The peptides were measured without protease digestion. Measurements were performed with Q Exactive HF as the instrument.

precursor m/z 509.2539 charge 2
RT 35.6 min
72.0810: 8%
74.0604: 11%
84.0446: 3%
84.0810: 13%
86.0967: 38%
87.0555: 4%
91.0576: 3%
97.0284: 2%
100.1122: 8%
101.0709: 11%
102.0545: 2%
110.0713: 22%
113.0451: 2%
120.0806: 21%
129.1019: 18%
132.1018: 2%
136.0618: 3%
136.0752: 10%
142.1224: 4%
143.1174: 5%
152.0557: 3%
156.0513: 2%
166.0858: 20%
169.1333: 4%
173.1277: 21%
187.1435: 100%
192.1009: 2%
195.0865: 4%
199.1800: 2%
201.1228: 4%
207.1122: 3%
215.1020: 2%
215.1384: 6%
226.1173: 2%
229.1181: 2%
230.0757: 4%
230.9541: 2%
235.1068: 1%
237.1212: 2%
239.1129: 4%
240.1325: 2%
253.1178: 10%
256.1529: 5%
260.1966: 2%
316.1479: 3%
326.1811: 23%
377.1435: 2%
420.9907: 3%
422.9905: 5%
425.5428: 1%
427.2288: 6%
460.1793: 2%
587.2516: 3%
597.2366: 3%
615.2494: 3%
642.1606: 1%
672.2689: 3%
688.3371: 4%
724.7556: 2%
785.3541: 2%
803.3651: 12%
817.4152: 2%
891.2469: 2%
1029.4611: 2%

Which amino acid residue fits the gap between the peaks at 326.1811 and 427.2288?
The match is threonine (T): gap 101.0477, residue mass 101.0477.

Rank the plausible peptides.
TIDNFTHGL
Confidence: firm, 98%

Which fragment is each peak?
74.0604 -> a1 | 86.0967 -> imm. L/I | 87.0555 -> imm. N | 110.0713 -> imm. H | 120.0806 -> imm. F | 132.1018 -> y1 | 187.1435 -> a2 | 195.0865 -> internal HG | 201.1228 -> internal ID-CO | 215.1384 -> b2 | 229.1181 -> internal ID | 230.0757 -> internal DN | 239.1129 -> internal TH | 326.1811 -> y3 | 377.1435 -> internal DNF | 427.2288 -> y4 | 688.3371 -> y6 | 785.3541 -> y7-H2O | 803.3651 -> y7

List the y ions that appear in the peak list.
y1, y3, y4, y6 and y7.